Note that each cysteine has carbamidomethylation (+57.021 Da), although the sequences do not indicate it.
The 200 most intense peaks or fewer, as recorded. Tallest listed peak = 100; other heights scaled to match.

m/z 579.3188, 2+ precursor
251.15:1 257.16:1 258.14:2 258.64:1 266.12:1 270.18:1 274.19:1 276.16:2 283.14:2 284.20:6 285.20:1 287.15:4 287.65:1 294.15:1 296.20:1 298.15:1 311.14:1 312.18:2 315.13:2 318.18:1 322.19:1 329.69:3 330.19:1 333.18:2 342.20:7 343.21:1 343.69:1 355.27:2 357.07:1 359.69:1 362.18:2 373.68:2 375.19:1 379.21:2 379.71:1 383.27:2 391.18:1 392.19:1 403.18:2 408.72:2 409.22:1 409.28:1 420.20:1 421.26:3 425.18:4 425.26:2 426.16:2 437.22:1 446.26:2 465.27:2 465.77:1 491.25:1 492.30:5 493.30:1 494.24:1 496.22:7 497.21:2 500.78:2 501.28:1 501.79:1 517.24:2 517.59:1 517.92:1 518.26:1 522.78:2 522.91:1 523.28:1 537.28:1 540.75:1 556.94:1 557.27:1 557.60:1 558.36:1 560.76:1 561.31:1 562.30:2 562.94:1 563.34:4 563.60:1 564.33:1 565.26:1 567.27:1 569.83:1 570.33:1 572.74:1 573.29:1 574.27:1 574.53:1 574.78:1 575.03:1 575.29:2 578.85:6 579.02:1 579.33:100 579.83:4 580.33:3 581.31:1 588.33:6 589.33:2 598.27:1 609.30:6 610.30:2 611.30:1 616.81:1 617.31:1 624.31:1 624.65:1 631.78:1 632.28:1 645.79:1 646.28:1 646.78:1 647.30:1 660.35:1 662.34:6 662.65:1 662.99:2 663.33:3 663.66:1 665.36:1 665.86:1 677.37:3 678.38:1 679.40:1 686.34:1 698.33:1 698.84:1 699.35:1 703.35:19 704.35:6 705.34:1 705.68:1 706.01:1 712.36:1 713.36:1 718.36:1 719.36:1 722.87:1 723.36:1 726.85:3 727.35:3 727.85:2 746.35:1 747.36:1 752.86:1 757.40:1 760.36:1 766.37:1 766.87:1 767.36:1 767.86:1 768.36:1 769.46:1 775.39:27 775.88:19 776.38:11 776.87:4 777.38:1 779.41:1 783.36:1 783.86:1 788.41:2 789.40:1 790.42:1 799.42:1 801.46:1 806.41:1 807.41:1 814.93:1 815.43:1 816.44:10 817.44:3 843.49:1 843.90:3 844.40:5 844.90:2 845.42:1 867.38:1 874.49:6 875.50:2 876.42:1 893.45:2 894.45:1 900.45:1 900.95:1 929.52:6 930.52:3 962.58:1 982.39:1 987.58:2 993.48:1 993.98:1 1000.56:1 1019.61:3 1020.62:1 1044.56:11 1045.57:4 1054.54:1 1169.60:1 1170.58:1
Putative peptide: IDLIDYLHR
Probability: 99%
Mods: none | Chemical formula: C53H84N14O15 | Bonds covered: 7 of 8 | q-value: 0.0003 | Organism: Myxococcus xanthus | Neutral mass: 1156.623 Da
Peak assignments: [(703.35, "y(5)"), (816.44, "y(6)"), (342.20, "b(3)"), (588.33, "y(4)"), (929.52, "y(7)"), (704.35, "y(5) iso1"), (817.44, "y(6) iso1"), (930.52, "y(7) iso1"), (465.27, "y(7) 2+"), (589.33, "y(4) iso1"), (425.26, "y(3)"), (312.18, "y(2)"), (522.78, "y(8) 2+"), (408.72, "y(6) 2+"), (523.28, "y(8) 2+ iso1"), (409.22, "y(6) 2+ iso1"), (343.21, "b(3) iso1"), (465.77, "y(7) 2+ iso1"), (799.42, "y(6)-NH3")]

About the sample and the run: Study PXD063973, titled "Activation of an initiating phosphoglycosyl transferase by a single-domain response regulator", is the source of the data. Taxon: Myxococcus xanthus DK 1622. Sample details: strain: DK1622 background; material: cells. Digestion enzyme: trypsin. Acquisition details: instrument Orbitrap Exploris 480, fragmentation HCD.